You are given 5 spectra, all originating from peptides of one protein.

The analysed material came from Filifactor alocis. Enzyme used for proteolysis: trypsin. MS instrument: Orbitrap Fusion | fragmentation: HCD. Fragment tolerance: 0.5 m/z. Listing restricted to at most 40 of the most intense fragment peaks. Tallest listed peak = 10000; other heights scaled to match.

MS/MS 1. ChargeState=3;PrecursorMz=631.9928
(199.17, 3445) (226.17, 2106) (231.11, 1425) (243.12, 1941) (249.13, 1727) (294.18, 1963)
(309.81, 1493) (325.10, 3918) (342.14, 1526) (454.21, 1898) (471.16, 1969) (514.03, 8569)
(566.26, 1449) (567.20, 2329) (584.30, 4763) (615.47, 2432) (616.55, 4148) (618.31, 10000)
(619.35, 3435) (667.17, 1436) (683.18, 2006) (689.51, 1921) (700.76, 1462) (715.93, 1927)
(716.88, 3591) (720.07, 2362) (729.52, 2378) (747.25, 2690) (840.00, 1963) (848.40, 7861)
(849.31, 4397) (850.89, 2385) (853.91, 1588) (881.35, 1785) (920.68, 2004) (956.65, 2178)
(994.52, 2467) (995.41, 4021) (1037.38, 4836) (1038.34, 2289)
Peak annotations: 294.18 y2+ +FK | 618.31 y5+ +PQV | 309.81 y5++ | 747.25 y6+ +E | 848.40 y7+ +T | 995.41 y8+ +F | 243.12 b2+ +QN | 342.14 b3+ +V | 471.16 b4+ +E | 584.30 b5+ +L | 683.18 b6+ +V | 325.10 b3-NH3+ | 454.21 b4-NH3+ | 566.26 b5-H2O+ | 567.20 b5-NH3+ | 881.35 b8-H2O+ | 619.35 y5+ M+1 | 849.31 y7+ M+1
Candidate: QNVELVDTFTEPQVFK - almost certain, 99%

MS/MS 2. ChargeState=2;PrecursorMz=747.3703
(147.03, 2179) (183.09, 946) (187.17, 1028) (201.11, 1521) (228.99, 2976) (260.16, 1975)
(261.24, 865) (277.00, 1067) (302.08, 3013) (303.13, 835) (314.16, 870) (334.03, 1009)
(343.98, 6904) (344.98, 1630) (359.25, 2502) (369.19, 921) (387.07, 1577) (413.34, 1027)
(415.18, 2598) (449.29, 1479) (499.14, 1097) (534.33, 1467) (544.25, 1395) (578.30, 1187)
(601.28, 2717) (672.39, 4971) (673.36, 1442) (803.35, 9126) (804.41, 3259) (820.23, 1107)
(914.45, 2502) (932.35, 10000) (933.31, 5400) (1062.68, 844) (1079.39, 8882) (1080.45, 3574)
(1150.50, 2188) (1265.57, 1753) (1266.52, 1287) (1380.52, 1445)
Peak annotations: 147.03 y1+ +K | 260.16 y2+ +L | 359.25 y3+ +V | 601.28 y5+ +NQ | 672.39 y6+ +A | 803.35 y7+ +M | 932.35 y8+ +E | 1079.39 y9+ +F | 1150.50 y10+ +A | 1265.57 y11+ +D | 1380.52 y12+ +D | 228.99 b2+ +LD | 343.98 b3+ +D | 415.18 b4+ +A | 914.45 y8-H2O+ | 544.25 b5-H2O+ | 201.11 a2+ | 387.07 a4+ | 673.36 y6+ M+1 | 804.41 y7+ M+1 | 933.31 y8+ M+1 | 1080.45 y9+ M+1 | 1266.52 y11+ M+1
Candidate: LDDAFEMANQVLK - almost certain, 99%

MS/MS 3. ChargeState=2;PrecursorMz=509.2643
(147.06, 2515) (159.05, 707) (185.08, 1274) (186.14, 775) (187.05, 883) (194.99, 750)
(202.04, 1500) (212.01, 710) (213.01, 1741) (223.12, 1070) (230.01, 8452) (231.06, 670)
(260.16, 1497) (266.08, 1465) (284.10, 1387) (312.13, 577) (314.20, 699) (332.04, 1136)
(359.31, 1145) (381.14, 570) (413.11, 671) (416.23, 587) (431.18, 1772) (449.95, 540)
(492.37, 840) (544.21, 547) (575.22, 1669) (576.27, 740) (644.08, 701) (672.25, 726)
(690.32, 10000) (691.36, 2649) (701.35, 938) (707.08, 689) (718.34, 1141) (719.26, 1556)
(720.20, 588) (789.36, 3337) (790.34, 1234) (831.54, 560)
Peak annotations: 147.06 y1+ +K | 260.16 y2+ +I | 359.31 y3+ +V | 575.22 y5+ +SE | 230.01 b2+ +DN | 672.25 y6-NH3+ | 212.01 b2-H2O+ | 213.01 b2-NH3+ | 312.13 b3-NH3+ | 202.04 a2+ | 576.27 y5+ M+1
Candidate: DNVNSEVIK - almost certain, 99%

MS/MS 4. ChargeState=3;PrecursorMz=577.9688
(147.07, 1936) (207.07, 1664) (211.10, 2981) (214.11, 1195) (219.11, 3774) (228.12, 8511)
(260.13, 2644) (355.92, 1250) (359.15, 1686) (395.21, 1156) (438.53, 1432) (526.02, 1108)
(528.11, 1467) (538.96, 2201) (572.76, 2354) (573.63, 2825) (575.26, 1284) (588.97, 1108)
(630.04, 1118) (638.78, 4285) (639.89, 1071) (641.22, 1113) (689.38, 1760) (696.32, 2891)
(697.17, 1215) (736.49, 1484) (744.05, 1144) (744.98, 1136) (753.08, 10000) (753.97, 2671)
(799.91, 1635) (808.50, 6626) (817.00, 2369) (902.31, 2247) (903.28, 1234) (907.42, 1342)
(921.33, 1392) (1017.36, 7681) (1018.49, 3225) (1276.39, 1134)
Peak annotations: 147.07 y1+ +K | 260.13 y2+ +I | 359.15 y3+ +V | 575.26 y5+ +SE | 689.38 y6+ +N | 395.21 y7++ +V | 902.31 y8+ +N | 1017.36 y9+ +D | 573.63 y10++ +K | 1276.39 y11+ +M | 638.78 y11++ | 696.32 y12++ +D | 753.08 y13++ +L | 817.00 y14++ +Q | 228.12 b2+ +VQ | 744.05 y13-H2O++ | 211.10 b2-NH3+ | 903.28 y8+ M+1 | 1018.49 y9+ M+1
Candidate: VQLDMKDNVNSEVIK - almost certain, 99%

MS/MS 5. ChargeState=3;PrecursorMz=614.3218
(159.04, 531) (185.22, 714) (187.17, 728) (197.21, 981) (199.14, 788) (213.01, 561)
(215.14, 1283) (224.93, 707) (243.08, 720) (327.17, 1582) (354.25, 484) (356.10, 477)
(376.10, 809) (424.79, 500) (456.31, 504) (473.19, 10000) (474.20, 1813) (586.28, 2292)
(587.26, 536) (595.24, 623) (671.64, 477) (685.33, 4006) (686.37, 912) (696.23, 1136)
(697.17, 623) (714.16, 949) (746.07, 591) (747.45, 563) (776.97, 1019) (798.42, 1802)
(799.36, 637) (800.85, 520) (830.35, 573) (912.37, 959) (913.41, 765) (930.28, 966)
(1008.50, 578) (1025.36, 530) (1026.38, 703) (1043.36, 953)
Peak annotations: 376.10 y3+ +NDK | 473.19 y4+ +P | 586.28 y5+ +I | 685.33 y6+ +V | 798.42 y7+ +I | 456.31 y8++ +L | 243.08 b2+ +EL | 714.16 b6+ | 930.28 b8+ +DT | 1043.36 b9+ +L | 696.23 b6-H2O+ | 912.37 b8-H2O+ | 1025.36 b9-H2O+ | 1026.38 b9-NH3+ | 215.14 a2+ | 474.20 y4+ M+1 | 686.37 y6+ M+1 | 799.36 y7+ M+1
Candidate: ELEENVDTLIVIPNDK - almost certain, 99%

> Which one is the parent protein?
Cell division protein FtsZ (ftsZ, D6GRV7).

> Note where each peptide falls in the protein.
VQLDMKDNVNSEVIK (2-16), DNVNSEVIK (8-16), ELEENVDTLIVIPNDK (154-169), LDDAFEMANQVLK (180-192), QNVELVDTFTEPQVFK (340-355).

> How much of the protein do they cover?
Coverage 16% (60/364 residues).